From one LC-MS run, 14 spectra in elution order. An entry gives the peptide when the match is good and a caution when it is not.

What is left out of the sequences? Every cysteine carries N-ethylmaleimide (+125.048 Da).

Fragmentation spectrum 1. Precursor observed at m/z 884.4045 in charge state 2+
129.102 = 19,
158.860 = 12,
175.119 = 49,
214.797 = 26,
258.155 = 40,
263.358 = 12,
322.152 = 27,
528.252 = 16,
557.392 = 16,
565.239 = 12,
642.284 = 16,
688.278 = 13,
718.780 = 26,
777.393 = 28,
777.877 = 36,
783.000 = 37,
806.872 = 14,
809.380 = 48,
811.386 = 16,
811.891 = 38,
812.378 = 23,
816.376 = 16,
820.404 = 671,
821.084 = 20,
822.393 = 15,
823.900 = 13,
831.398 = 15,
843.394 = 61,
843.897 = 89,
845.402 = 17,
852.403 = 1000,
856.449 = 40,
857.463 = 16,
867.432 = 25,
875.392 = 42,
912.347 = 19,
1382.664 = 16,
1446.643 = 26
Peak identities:
175.119 → y1 +R
322.152 → y2 +M(ox)
565.239 → y4 +NE
912.347 → y7 +AM(ox)E
856.449 → b7
1446.643 → b12
258.155 → y2-CH4SO
852.403 → prec-CH4SO^2+
875.392 → prec-H2O^2+
Best match: KVEEVRDAM(ox)ENEM(ox)R, fairly high

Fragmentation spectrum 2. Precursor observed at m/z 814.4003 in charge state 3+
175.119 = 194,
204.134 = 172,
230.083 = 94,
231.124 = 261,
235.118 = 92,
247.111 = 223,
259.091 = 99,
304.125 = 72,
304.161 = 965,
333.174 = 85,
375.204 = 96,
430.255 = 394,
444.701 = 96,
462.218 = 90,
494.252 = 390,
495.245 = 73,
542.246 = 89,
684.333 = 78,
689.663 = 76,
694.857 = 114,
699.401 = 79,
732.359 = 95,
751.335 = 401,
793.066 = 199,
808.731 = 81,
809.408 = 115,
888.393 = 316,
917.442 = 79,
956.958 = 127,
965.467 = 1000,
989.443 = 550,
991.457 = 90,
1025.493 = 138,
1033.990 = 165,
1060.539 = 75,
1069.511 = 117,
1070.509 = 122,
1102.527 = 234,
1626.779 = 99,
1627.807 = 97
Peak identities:
175.119 → y1 +R
304.161 → y2 +E
751.335 → y6
888.393 → y7 +H
444.701 → y7^2+
989.443 → y8 +T
1102.527 → y9 +I
965.467 → y17^2+
1033.990 → y18^2+ +H
689.663 → y18^3+
247.111 → b2 +VM(ox)
375.204 → b3 +K
1069.511 → b19^2+
956.958 → y17-NH3^2+
494.252 → b4-H2O
1060.539 → b10-CH4SO
793.066 → prec-CH4SO^3+
808.731 → prec-NH3^3+
235.118 → int. HP
542.246 → int. PTDLD
Best match: VM(ox)KHPTDLDASKITHGQFDER, high

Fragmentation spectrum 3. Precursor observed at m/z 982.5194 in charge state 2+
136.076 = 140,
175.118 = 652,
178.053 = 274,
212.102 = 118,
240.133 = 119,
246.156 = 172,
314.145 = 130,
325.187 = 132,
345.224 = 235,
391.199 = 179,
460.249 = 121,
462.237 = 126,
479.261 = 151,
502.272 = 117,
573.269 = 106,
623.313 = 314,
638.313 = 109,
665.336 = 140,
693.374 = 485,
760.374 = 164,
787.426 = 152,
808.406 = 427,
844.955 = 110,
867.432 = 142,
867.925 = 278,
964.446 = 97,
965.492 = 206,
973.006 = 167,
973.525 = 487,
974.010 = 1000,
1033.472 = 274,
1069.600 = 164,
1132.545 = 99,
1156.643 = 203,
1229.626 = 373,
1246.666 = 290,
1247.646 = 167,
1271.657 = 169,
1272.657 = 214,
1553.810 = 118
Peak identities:
175.118 → y1 +R
693.374 → y5
808.406 → y6 +D
1246.666 → y10
787.426 → y13^2+ +AQK
391.199 → b3 +YLN
462.237 → b4 +A
1156.643 → b10
1271.657 → b11 +D
1229.626 → y10-NH3
573.269 → b5-NH3
973.525 → prec-H2O^2+
974.010 → prec-NH3^2+
314.145 → int. NAQ
136.076 → Imm-Y
1272.657 → b11 M+1
Best match: YLNAQKPLLDDSQFRR, fairly high

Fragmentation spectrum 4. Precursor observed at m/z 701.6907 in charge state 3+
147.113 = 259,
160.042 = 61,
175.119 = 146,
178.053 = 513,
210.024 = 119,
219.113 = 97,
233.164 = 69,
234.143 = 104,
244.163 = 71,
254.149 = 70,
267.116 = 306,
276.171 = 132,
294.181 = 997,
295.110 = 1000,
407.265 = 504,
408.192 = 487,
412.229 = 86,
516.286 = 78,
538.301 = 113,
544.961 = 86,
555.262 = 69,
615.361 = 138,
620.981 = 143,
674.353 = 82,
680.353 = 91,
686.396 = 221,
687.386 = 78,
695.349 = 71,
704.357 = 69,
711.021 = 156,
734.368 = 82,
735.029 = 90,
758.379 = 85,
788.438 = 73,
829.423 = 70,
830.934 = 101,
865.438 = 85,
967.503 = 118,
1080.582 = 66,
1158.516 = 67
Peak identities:
175.119 → y1 +R
516.286 → y5
615.361 → y6 +V
686.396 → y7 +A
412.229 → y8^2+ +H
967.503 → y10 +GS
1080.582 → y11 +I
704.357 → y13^2+ +CV
829.423 → y15^2+ +HL
695.349 → y13-H2O^2+
680.353 → prec-CH4SO^3+
Best match: INM(ox)AHLCVIGSHAVNGVAR, fairly high

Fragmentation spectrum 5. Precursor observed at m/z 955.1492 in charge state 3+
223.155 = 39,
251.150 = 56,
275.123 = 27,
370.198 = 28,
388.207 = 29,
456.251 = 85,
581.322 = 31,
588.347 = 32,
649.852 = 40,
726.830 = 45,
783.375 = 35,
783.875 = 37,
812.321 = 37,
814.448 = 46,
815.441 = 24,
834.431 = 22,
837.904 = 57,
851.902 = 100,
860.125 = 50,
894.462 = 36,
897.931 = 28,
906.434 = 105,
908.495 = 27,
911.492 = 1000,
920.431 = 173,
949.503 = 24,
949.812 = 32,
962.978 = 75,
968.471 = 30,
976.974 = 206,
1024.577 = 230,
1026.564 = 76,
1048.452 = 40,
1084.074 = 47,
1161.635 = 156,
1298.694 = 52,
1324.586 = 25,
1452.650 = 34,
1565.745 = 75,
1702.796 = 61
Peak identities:
588.347 → y5
814.448 → y7 +PE
911.492 → y8 +P
456.251 → y8^2+
1024.577 → y9 +L
1161.635 → y10 +H
581.322 → y10^2+
1298.694 → y11 +H
649.852 → y11^2+
908.495 → y15^2+
1026.564 → y17^2+ +HV
1084.074 → y18^2+ +D
860.125 → y22^3+
812.321 → b7
1048.452 → b9 +HV
1324.586 → b11 +YL
1452.650 → b12 +Q
726.830 → b12^2+
1565.745 → b13 +L
783.375 → b13^2+
1702.796 → b14 +H
851.902 → b14^2+
920.431 → b15^2+ +H
976.974 → b16^2+ +L
894.462 → y8-NH3
968.471 → b16-NH3^2+
223.155 → int. LH-CO
251.150 → int. LH
275.123 → int. HH
388.207 → int. LHH
783.875 → b13^2+ M+1
Best match: GCGPEKDHVYLQLHHLPPEQLATR, fairly high

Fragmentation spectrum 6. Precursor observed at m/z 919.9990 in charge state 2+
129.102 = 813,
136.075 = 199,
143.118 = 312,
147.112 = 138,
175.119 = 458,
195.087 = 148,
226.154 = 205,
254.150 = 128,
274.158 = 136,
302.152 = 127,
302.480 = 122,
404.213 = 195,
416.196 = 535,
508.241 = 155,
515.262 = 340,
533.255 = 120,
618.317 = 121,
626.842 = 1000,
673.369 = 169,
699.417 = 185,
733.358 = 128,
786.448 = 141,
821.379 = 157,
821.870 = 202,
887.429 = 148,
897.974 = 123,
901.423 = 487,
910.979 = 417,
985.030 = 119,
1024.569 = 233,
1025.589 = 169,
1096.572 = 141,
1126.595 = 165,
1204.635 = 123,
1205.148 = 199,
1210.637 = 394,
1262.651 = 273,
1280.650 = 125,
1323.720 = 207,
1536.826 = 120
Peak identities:
175.119 → y1 +R
673.369 → y7
786.448 → y8 +L
1096.572 → y10 +FY
626.842 → y11^2+ +R
1280.650 → b12
1262.651 → b12-H2O
910.979 → prec-H2O^2+
136.075 → Imm-Y
Best match: LSSIADRFYLGGPTSVR, fairly high

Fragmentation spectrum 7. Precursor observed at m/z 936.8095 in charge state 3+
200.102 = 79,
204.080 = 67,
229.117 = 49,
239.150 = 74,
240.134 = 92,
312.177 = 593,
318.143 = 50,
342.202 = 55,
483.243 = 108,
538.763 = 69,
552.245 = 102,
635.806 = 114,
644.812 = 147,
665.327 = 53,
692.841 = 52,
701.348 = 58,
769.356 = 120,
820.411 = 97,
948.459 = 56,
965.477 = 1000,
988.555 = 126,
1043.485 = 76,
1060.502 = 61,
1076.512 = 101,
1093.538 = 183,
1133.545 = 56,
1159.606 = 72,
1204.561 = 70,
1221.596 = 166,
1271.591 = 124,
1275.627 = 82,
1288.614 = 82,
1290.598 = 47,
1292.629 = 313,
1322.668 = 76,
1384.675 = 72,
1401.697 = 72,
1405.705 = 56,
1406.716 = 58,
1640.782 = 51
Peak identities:
240.134 → b2 +(pyro)-QK
1043.485 → b9
1271.591 → b11 +ID
1384.675 → b12 +L
692.841 → b12^2+
Best match: (pyro)-QKEVNENFAIDLIAQQPVNEVDRR, low

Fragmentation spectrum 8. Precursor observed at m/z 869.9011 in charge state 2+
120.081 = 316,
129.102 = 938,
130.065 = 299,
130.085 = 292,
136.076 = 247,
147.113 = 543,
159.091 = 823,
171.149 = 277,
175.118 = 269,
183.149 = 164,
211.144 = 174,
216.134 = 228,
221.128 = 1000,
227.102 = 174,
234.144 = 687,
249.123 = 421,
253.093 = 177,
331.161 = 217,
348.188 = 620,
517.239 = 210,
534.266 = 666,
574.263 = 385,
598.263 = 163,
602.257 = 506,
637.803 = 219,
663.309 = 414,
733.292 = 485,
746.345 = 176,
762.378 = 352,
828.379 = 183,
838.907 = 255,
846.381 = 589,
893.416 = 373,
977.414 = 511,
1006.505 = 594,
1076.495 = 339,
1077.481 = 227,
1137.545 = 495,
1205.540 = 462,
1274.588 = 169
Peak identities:
147.113 → y1 +K
234.144 → y2 +S
348.188 → y3 +N
534.266 → y4 +W
663.309 → y5 +E
762.378 → y6 +V
893.416 → y7 +M
1006.505 → y8 +L
1137.545 → y9 +M
1274.588 → y10 +H
637.803 → y10^2+
249.123 → b2 +TF
602.257 → b5 +TDH
733.292 → b6 +M
846.381 → b7 +L
977.414 → b8 +M
1076.495 → b9 +V
1205.540 → b10 +E
129.102 → y1-H2O
130.085 → y1-NH3
216.134 → y2-H2O
331.161 → y3-NH3
517.239 → y4-NH3
828.379 → b7-H2O
221.128 → a2
574.263 → a5
253.093 → int. DH
120.081 → Imm-F
159.091 → Imm-W
Best match: TFTDHMLMVEWNSK, high

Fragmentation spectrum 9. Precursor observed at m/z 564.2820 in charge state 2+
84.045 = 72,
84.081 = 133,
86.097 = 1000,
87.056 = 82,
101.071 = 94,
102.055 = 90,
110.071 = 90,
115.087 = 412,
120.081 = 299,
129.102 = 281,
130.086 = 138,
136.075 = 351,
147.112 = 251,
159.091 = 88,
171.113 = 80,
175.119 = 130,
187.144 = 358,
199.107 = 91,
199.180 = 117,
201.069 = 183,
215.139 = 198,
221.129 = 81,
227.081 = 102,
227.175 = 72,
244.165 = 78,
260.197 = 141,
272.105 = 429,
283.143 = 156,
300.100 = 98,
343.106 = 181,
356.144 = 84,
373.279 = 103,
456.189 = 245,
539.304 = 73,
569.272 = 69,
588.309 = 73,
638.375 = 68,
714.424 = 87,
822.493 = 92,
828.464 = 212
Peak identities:
147.112 → y1 +K
260.197 → y2 +L
373.279 → y3 +L
714.424 → y5 +CL
828.464 → y6 +N
300.100 → b2 +AC
129.102 → y1-H2O
130.086 → y1-NH3
272.105 → a2
456.189 → int. NCL
569.272 → int. NCLL
84.081 → Imm-K-NH3
86.097 → Imm-L/I
87.056 → Imm-N
Best match: ACNCLLLK, high

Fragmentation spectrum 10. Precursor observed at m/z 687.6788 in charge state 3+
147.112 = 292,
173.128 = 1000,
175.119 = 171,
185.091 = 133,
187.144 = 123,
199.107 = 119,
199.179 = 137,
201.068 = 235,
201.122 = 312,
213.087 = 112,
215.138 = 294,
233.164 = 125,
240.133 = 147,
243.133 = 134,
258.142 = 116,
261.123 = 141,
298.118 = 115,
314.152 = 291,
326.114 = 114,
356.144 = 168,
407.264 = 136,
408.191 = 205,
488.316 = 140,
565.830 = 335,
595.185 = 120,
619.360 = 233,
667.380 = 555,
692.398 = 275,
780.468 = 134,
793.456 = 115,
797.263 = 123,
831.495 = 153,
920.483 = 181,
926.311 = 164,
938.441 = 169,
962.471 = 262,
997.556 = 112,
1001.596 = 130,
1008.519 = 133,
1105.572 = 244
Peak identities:
147.112 → y1 +K
407.264 → y3 +FL
667.380 → y5 +PY
780.468 → y6 +L
1008.519 → y7 +C
1105.572 → y8 +P
213.087 → b2-H2O
938.441 → b8-H2O
356.144 → int. PEE
408.191 → int. PYF
Best match: ETLEKPEEPCLPYFLK, fairly high

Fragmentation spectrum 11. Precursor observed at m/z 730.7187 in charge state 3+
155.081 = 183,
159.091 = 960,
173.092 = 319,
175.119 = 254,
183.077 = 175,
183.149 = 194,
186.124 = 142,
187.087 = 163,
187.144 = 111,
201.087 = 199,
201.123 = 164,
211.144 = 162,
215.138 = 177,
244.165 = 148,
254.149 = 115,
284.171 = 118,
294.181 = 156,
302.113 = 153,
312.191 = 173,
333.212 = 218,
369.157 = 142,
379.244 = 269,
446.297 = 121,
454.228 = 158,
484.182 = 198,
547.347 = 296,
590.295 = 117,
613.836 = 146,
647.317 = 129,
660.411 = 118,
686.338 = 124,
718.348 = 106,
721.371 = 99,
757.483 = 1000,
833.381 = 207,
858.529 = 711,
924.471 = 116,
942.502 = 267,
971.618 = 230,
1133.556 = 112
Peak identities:
333.212 → y3 +SVK
446.297 → y4 +I
547.347 → y5 +T
757.483 → y7 +PI
379.244 → y7^2+
858.529 → y8 +T
971.618 → y9 +I
201.087 → b2 +EA
215.138 → y4-NH3^2+
183.077 → b2-H2O
369.157 → b3-H2O
484.182 → b4-H2O
173.092 → a2
183.149 → int. PI-CO
186.124 → int. GK
201.123 → int. IS
211.144 → int. PI
294.181 → int. ITP-H2O
302.113 → int. WD
312.191 → int. ITP
159.091 → Imm-W
Best match: EAWDAGKFANEITPITISVK, fairly high

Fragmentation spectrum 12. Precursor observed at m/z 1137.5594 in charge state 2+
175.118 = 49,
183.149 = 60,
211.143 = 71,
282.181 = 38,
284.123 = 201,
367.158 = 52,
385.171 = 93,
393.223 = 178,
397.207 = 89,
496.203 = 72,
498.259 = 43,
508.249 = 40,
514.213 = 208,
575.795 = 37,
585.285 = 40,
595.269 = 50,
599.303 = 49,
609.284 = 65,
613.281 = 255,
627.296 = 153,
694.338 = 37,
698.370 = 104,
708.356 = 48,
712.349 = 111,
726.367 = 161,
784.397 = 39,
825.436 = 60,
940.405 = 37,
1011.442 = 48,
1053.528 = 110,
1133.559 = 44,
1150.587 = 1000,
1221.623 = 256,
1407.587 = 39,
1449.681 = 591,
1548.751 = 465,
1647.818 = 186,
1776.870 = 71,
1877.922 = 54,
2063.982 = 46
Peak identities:
175.118 → y1 +R
393.223 → y3 +FA
508.249 → y4 +D
784.397 → y6 +YI
1053.528 → y9 +PTA
1150.587 → y10 +P
575.795 → y10^2+
1221.623 → y11 +A
1449.681 → y12 +C
1548.751 → y13 +V
1647.818 → y14 +V
1776.870 → y15 +E
1877.922 → y16 +T
2063.982 → y18 +AD
211.143 → b2 +LP
282.181 → b3 +A
397.207 → b4 +D
498.259 → b5 +T
627.296 → b6 +E
726.367 → b7 +V
825.436 → b8 +V
1133.559 → y10-NH3
609.284 → b6-H2O
708.356 → b7-H2O
183.149 → a2
599.303 → a6
698.370 → a7
284.123 → int. PAD
385.171 → int. PADT
514.213 → int. PADTE
613.281 → int. PADTEV
Best match: LPADTEVVCAPPTAYIDFAR, high

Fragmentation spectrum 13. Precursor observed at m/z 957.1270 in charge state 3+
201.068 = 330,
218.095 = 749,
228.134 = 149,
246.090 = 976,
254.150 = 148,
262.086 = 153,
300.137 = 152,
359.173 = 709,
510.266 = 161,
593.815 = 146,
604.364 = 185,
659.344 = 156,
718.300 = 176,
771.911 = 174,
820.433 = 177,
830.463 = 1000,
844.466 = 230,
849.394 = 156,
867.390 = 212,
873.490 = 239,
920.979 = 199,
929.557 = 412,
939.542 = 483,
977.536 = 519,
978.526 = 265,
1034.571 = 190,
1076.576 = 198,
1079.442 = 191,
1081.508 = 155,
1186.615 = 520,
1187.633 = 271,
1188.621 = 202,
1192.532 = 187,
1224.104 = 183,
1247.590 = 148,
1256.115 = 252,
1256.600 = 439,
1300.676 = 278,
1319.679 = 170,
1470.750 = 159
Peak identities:
604.364 → y5
830.463 → y7 +PE
977.536 → y8 +F
1319.679 → y11 +NEV
1256.115 → y21^2+
246.090 → b2 +NM
359.173 → b3 +I
1187.633 → y10-H2O
1188.621 → y10-NH3
1224.104 → y21-CH4SO^2+
1247.590 → y21-NH3^2+
218.095 → a2
228.134 → int. LN
Best match: NMIPFDQM(ox)TIDDLNEVFPETKLDK, fairly high

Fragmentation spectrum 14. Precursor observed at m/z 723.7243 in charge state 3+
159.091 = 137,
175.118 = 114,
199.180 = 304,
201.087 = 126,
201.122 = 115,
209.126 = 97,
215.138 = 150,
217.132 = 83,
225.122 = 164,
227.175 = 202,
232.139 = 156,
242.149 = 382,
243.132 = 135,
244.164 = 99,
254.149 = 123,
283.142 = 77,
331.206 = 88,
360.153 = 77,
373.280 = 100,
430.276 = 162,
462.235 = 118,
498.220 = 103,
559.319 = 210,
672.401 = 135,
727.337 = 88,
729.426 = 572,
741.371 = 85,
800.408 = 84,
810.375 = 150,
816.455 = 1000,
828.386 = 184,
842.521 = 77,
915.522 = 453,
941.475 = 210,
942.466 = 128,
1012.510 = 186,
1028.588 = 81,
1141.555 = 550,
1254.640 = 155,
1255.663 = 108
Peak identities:
175.118 → y1 +R
232.139 → y2 +G
331.206 → y3 +V
430.276 → y4 +V
559.319 → y5 +E
672.401 → y6 +L
729.426 → y7 +G
816.455 → y8 +S
915.522 → y9 +V
727.337 → b6
828.386 → b7 +T
941.475 → b8 +L
1012.510 → b9 +A
1141.555 → b10 +E
1254.640 → b11 +L
810.375 → b7-H2O
462.235 → b8-H2O^2+
201.087 → int. AE
215.138 → int. IT
225.122 → int. EL-H2O
243.132 → int. EL
Best match: KACADITLAELVSGLEVVGR, high

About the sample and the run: Sample source (organism): Rattus norvegicus. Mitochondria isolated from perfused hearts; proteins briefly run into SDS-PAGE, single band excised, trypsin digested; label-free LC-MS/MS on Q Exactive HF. Recorded for this sample: material: cardiac mitochondria; treatment: ex vivo ischemia-reperfusion; medium: hyperglycemic Krebs-Henseleit buffer. The enzyme used for digestion was trypsin. Acquired on Q Exactive HF.